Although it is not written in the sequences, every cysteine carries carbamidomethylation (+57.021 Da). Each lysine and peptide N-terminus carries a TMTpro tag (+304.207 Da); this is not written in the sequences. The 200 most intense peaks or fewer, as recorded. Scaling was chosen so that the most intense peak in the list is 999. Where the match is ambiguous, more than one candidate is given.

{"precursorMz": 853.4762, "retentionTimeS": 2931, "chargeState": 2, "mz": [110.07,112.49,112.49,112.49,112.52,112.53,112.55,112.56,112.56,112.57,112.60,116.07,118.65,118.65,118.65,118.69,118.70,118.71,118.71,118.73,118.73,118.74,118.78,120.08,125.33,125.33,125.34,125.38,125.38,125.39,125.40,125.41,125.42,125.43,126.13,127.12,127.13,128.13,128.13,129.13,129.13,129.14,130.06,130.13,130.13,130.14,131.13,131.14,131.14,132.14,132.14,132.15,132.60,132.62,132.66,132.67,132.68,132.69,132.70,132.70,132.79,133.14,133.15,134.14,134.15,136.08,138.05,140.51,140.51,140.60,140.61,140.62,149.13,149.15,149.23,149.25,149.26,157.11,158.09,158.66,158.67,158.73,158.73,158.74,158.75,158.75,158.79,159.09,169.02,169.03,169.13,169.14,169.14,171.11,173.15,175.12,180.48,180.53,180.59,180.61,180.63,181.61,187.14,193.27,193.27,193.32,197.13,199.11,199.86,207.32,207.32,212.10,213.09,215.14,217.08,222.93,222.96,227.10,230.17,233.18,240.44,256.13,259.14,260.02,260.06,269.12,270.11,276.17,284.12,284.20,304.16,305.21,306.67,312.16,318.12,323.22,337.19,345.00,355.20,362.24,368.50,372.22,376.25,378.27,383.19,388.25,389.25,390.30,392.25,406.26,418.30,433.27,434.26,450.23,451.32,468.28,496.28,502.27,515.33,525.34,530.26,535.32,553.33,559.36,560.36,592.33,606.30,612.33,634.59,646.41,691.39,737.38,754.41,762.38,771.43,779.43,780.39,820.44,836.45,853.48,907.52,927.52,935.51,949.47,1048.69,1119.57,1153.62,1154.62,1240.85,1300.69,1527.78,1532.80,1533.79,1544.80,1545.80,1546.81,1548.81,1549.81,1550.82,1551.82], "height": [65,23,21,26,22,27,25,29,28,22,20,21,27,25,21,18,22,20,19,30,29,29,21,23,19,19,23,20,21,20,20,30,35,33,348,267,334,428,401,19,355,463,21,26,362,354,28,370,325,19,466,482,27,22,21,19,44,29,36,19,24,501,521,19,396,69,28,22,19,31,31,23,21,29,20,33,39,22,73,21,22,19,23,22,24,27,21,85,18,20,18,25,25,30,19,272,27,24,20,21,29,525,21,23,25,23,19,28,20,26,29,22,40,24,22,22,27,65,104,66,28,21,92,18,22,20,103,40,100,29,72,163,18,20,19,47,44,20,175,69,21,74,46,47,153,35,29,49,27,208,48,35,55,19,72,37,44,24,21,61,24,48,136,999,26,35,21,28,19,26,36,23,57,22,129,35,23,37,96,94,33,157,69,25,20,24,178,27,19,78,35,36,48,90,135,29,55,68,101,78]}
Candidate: TFPEGVPDGILTR (near certain, 99%)
Calculated monoisotopic mass: 1704.9371 Da
Mass error: +0.4 ppm
Matched intensity: 67%
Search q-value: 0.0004
Organism: Homo sapiens
Precursor neutral mass: 1704.938 Da
Assignments: 120.08 -> imm F; 126.13 -> tag reporter; 127.12 -> tag reporter; 127.13 -> tag reporter; 128.13 -> tag reporter; 128.13 -> tag reporter; 129.13 -> tag reporter; 129.13 -> tag reporter; 129.14 -> tag reporter; 130.13 -> tag reporter; 130.13 -> tag reporter; 130.14 -> tag reporter; 131.13 -> tag reporter; 131.14 -> tag reporter; 131.14 -> tag reporter; 132.14 -> tag reporter; 132.14 -> tag reporter; 132.15 -> tag reporter; 133.14 -> tag reporter; 133.15 -> tag reporter; 134.14 -> tag reporter; 134.15 -> tag reporter; 157.11 -> y1-H2O+; 158.09 -> y1-NH3+; 171.11 -> int(GI); 175.12 -> y1+; 187.14 -> int(LT-CO); 197.13 -> int(VP); 199.11 -> int(PE-CO); 213.09 -> int(PD); 215.14 -> int(LT); 227.10 -> int(PE); 259.14 -> y2-NH3+; 270.11 -> int(PDG); 276.17 -> y2+; 284.12 -> int(PEG); 284.20 -> int(GIL); 305.21 -> intact tag; 312.16 -> int(VPD); 372.22 -> y3-NH3+; 378.27 -> a1+; 383.19 -> int(PEGV); 406.26 -> b1+; 496.28 -> int(PDGIL); 525.34 -> a2+; 535.32 -> b2-H2O+; 553.33 -> b2+; 559.36 -> y5+; 560.36 -> y5+ M+1; 754.41 -> y7-NH3+; 771.43 -> y7+; 779.43 -> b4+; 836.45 -> b5+; 853.48 -> prec++; 907.52 -> a6+; 927.52 -> y9+; 935.51 -> b6+; 1153.62 -> y11+; 1154.62 -> y11+ M+1; 1300.69 -> y12+

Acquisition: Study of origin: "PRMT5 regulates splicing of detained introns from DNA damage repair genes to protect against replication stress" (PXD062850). The origin of the sample is Homo sapiens. Sample details: material: Merkel cell carcinoma cells. Enzymatic digestion was performed using trypsin. Setup: Orbitrap Eclipse, HCD.